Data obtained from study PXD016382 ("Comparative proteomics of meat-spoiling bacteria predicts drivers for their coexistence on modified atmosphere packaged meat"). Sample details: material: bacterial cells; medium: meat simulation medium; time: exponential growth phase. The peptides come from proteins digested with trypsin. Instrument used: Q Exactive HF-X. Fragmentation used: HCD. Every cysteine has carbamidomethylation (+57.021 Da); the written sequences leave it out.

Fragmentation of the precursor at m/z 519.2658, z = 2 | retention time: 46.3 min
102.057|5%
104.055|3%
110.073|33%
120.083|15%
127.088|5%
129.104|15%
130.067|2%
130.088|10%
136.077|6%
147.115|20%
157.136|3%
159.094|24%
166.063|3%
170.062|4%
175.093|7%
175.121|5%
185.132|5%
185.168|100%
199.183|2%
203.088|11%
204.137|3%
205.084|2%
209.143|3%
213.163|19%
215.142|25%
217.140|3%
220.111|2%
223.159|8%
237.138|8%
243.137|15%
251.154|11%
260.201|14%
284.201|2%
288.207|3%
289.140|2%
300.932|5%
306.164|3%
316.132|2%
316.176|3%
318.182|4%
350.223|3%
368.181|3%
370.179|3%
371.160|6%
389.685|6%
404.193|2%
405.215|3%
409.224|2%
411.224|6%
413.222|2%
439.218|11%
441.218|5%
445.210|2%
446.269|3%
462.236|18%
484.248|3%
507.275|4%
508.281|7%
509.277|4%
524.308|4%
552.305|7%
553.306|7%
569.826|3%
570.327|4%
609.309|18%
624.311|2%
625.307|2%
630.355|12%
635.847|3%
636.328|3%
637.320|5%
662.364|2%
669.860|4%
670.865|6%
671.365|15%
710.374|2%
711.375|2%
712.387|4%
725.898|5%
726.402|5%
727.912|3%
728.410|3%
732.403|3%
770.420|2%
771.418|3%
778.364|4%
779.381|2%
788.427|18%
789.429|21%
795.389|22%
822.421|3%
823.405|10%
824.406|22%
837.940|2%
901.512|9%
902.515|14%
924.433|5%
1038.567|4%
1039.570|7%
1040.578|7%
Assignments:
y1 +K 147.115
y2 +G 204.137
y3 +N 318.182
y4 +S 405.215
y5 +G 462.236
y6 +F 609.309
y7 +W 795.389
y8 +E 924.433
b2 +IE 243.137
y1-H2O 129.104
y1-NH3 130.088
y5-NH3 445.210
y7-NH3 778.364
y7-NH3++ 389.685
a2 215.142
internal-GSNG 316.132
immonium E 102.057
immonium F 120.083
immonium W 159.094
Ranking:
* IEWFGSNGK (near certain)
Formula: C48H68N12O14
Monoisotopic mass: 1036.4978 Da
Precursor error: +18.5 ppm
Explained intensity: 28%
Backbone bonds with an ion: 8 of 8
Precursor neutral mass: 1036.517 Da